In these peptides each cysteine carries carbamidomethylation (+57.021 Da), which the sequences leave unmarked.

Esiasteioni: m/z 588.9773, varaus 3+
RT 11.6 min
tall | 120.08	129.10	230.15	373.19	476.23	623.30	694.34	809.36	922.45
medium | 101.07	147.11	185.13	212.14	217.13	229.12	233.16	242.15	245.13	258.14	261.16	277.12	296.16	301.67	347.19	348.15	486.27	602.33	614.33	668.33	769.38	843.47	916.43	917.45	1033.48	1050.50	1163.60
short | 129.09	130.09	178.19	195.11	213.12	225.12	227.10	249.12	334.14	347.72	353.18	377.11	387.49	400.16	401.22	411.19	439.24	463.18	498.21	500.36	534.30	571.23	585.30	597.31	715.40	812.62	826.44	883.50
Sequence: TKPFQLQLDAFEAEK - 99%
Calculated mass: 1763.9094 Da
Mass error: +0.4 ppm
Explained intensity: 79%
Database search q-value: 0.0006
Residues whose order the peaks leave open: T1-K2, P3-Q5, A13-E14
Peak identities:
ion	m/z
y(1)-H2O	129.10
y(7)	809.36
y(8)	922.45
int(PFQ)	373.19
y(6)	694.34
immonium F	120.08
y(5)	623.30
b(2)	230.15
y(4)	476.23
y(3)	347.19
y(9)-NH3	1033.48
int(PFQL)	486.27
y(9)	1050.50
b(7)	843.47
int(PF-CO)	217.13
immonium Q	101.07
int(PF)	245.13
int(QL)	242.15
int(PFQLQ)	614.33
y(1)	147.11
b(5)(2+)	301.67
int(AFE)	348.15
y(2)-H2O	258.14
b(5)	602.33
int(LD)	229.12
int(FE)	277.12
y(10)	1163.60
b(2)-H2O	212.14
int(DAFE)	463.18
y(1)-NH3	130.09
b(7)-NH3	826.44
b(5)-NH3	585.30
b(6)	715.40
b(2)-NH3	213.12
int(FE-CO)	249.12
int(DAF)	334.14

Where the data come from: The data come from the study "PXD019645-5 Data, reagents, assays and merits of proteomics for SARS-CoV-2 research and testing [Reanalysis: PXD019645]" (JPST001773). Proteolysis: trypsin. Run on Orbitrap Fusion Lumos.